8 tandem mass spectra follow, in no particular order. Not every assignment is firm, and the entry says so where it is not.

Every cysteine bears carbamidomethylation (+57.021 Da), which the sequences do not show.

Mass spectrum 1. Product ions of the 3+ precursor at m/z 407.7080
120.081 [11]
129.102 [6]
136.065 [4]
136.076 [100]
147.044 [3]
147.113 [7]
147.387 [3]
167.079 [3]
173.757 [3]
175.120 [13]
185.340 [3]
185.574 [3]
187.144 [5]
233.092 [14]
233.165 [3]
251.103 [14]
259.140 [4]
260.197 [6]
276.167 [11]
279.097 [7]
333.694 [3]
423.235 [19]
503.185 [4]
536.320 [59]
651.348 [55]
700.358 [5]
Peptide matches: unidentified

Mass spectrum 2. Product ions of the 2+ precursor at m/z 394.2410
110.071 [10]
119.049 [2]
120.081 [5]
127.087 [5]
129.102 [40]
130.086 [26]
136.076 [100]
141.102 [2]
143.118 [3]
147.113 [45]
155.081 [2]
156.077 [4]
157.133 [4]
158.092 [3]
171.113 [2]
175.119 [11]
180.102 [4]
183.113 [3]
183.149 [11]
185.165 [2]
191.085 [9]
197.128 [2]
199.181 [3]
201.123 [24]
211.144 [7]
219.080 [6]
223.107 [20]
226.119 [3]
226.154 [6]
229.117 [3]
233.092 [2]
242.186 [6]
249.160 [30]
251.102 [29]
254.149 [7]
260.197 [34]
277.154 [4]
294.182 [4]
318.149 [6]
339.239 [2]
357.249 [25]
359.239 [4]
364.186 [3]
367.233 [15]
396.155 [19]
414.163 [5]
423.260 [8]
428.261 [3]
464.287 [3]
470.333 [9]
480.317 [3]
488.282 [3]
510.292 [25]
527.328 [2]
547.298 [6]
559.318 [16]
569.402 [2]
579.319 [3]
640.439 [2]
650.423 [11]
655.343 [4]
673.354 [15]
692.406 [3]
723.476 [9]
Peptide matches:
1) M[Oxidation]AVLPLK (confidence 0.95)
Identified fragments: 129.102 y1-H2O | 130.086 y1-NH3 | 147.113 y1 | 155.081 b2-CH4SO | 191.085 a2 | 219.080 b2 | 242.186 y2-H2O | 254.149 b3-CH4SO | 260.197 y2 | 318.149 b3 | 339.239 y3-H2O | 357.249 y3 | 367.233 b4-CH4SO | 464.287 b5-CH4SO | 470.333 y4 | 569.402 y5 | 640.439 y6

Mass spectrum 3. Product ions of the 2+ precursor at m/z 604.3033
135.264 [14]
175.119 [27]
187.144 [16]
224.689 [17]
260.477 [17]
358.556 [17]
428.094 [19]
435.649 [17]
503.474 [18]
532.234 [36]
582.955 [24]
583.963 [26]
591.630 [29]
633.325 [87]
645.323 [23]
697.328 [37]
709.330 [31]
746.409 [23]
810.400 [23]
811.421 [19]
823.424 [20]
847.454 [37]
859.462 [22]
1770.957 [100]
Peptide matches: unassigned

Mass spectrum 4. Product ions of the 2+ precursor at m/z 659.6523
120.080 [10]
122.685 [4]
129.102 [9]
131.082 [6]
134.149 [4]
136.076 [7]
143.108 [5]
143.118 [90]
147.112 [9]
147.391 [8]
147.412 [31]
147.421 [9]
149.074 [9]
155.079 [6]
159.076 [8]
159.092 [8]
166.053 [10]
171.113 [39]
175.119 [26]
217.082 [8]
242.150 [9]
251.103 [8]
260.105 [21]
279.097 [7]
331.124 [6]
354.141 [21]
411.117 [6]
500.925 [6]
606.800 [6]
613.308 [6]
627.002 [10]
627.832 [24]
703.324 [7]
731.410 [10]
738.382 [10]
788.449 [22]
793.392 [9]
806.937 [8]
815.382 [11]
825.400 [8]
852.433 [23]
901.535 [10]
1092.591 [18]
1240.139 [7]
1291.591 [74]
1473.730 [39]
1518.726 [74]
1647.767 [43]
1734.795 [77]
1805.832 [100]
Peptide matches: unknown

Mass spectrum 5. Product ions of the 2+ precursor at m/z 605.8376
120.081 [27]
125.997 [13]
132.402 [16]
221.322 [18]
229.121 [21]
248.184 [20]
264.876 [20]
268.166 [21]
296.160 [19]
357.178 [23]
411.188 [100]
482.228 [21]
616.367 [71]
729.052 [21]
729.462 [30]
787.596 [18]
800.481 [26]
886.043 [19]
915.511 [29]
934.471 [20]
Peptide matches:
1) [Gln->pyro-Glu]-QAIDELALLNK (confidence 0.25)
Identified fragments: 268.166 a3 | 296.160 b3 | 411.188 b4 | 800.481 y7 | 915.511 y8

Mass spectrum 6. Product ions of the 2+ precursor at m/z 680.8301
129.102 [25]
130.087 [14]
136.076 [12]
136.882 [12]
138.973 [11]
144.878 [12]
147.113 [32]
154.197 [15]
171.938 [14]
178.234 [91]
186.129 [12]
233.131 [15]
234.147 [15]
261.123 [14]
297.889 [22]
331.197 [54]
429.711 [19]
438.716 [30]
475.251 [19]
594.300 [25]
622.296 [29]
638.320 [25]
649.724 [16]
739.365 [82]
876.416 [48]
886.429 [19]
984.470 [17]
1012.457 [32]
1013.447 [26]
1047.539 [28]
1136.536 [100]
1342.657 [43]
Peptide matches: no reliable match

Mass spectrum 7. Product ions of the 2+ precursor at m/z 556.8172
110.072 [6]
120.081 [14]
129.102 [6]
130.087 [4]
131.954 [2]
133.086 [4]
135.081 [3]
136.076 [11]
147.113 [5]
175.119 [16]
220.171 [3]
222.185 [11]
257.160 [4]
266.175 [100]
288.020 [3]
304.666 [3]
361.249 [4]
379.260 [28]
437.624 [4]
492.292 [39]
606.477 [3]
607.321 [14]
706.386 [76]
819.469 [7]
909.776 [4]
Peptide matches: none found

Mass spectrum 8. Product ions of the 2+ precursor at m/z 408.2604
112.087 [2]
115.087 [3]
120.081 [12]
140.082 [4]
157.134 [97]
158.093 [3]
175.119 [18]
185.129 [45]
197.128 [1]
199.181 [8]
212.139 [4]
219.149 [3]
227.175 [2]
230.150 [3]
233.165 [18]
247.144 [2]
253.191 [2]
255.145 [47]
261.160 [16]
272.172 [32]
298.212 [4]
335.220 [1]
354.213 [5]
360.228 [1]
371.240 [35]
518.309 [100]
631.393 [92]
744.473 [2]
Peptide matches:
1) ALLFVPR (confidence 0.95)
Identified fragments: 112.087 Imm-R-NH3 | 120.081 Imm-F | 157.134 a2 | 158.093 y1-NH3 | 175.119 y1 | 185.129 b2 | 197.128 internal VP | 199.181 internal LL-CO | 219.149 internal FV-CO | 227.175 internal LL | 233.165 internal LF-CO | 247.144 internal FV | 255.145 y2-NH3 | 261.160 internal LF | 272.172 y2 | 298.212 b3 | 354.213 y3-NH3 | 360.228 internal LFV | 371.240 y3 | 518.309 y4 | 631.393 y5 | 744.473 y6

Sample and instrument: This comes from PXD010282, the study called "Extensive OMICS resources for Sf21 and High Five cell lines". The study's record names Spodoptera frugiperda and Trichoplusia ni. Digestion: trypsin. The peak lists were processed by MaxQuant, which moves fragments of known charge to their 1+ m/z.